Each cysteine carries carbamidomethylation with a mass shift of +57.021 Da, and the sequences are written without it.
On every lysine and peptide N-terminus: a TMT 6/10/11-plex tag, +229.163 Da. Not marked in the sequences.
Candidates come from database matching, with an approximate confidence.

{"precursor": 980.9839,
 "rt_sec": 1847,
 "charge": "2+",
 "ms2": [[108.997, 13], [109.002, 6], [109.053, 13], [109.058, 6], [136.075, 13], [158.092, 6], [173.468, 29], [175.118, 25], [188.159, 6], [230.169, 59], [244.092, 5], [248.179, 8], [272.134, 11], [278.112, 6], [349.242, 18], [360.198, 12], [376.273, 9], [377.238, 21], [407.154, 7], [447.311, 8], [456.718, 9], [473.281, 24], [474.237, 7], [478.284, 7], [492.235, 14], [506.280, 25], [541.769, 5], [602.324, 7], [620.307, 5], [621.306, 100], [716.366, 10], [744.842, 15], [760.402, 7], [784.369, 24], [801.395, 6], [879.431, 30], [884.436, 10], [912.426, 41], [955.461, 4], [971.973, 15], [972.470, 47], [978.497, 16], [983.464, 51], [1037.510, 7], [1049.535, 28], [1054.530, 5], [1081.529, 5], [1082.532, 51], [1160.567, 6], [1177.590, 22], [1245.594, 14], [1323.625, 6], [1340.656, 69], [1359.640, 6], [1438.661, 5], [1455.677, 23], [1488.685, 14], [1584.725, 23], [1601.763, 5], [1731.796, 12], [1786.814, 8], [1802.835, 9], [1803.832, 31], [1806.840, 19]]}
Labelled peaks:
175.118 y1
360.198 y3
473.281 y4
602.324 y5
716.366 y6
879.431 y7
978.497 y8
1049.535 y9
1177.590 y10
1340.656 y11
1455.677 y12
1584.725 y13
377.238 b1
506.280 b2
621.306 b3
784.369 b4
912.426 b5
983.464 b6
1082.532 b7
1245.594 b8
1359.640 b9
1488.685 b10
1601.763 b11
158.092 y1-NH3
272.134 y2-NH3
1160.567 y10-NH3
1323.625 y11-NH3
1438.661 y12-NH3
349.242 a1
478.284 a2
884.436 a5
1054.530 a7
971.973 precursor-H2O²⁺
972.470 precursor-NH3²⁺
244.092 int NE
278.112 int YN
407.154 int DYQ
136.075 Y immonium
230.169 intact tag
Peptide call: FEDYQAVYNEIANR
Confidence: 0.99
Other possibilities: none close
Mods: only the fixed ones
Molecular formula: C85[13C]4H130N21[15N]O28
Calculated mass: 1959.9529 Da
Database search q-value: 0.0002
Source protein: Peroxidase (CTHT_0054130, G0SBM7)
Residues: 81-94
Organism: Chaetomium thermophilum
Observed mass: 1959.953 Da

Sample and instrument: The analysed material came from Thermochaetoides thermophila. The sample: strain: CGMCC 3.17990; material: mycelium; medium: CCM medium; time: 3 days growth; temperature: 30, 50 and 55 °C mixed in one TMT set; fraction: 10. Digestion: trypsin. Instrument used: Q Exactive Plus. Fragmentation used: HCD.